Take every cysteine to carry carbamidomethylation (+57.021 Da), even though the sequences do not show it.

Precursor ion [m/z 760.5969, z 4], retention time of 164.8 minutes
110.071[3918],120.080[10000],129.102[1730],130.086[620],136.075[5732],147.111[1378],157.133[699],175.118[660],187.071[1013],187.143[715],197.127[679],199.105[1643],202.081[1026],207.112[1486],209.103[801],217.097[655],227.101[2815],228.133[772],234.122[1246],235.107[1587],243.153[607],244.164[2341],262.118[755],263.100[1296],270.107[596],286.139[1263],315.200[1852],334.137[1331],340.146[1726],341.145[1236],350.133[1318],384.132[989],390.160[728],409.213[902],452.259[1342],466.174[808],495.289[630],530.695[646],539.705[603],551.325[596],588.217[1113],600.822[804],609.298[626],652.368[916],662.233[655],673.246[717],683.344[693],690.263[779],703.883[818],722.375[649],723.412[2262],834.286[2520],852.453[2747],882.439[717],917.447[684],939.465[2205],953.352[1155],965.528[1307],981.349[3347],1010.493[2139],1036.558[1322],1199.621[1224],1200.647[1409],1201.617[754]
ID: GDFMHMDFPENSFDAVYAIEATVHAPK 99%
Modified residues: none; Molecular formula: C137H195N33O42S2; Theoretical neutral mass: 3038.3579 Da; Error: +0.2 ppm; Share of listed intensity explained: 74%; Bond coverage: 15 of 26; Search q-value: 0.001; Measured neutral mass: 3038.358 Da; Residues the ladder does not order: G1-H5, M6-D7, E10-V16
Labelled peaks:
m/z 110.071: Imm-H
m/z 120.080: Imm-F
m/z 129.102: y1-H2O
m/z 130.086: y1-NH3
m/z 136.075: Imm-Y
m/z 147.111: y1
m/z 187.071: int. DA
m/z 199.105: int. PE-CO
m/z 202.081: int. NS
m/z 207.112: int. SF-CO
m/z 209.103: int. HA
m/z 227.101: int. PE
m/z 235.107: int. SF
m/z 244.164: y2
m/z 263.100: int. DF
m/z 286.139: int. DAV
m/z 315.200: y3
m/z 334.137: int. FDA
m/z 341.145: int. PEN
m/z 350.133: int. SFD
m/z 384.132: int. HMD
m/z 409.213: int. ATVH
m/z 452.259: y4
m/z 530.695: b9-H2O++
m/z 539.705: b9++
m/z 551.325: y5
m/z 588.217: b5
m/z 652.368: y6
m/z 690.263: int. PENSFD
m/z 723.412: y7
m/z 834.286: b7
m/z 852.453: y8
m/z 953.352: a8
m/z 965.528: y9
m/z 981.349: b8
m/z 1036.558: y10
m/z 1199.621: y11

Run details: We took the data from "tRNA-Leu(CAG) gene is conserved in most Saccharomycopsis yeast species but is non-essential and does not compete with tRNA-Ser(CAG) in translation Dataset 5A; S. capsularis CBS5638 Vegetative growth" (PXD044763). Origin (species): Saccharomycopsis capsularis. Experimental condition: strain: CBS5638; material: cells; time: 3 days (vegetative growth); medium: YPD agar. Cleavage enzyme: trypsin. The peptide ions were fragmented by HCD; the mass spectrometer was Q Exactive.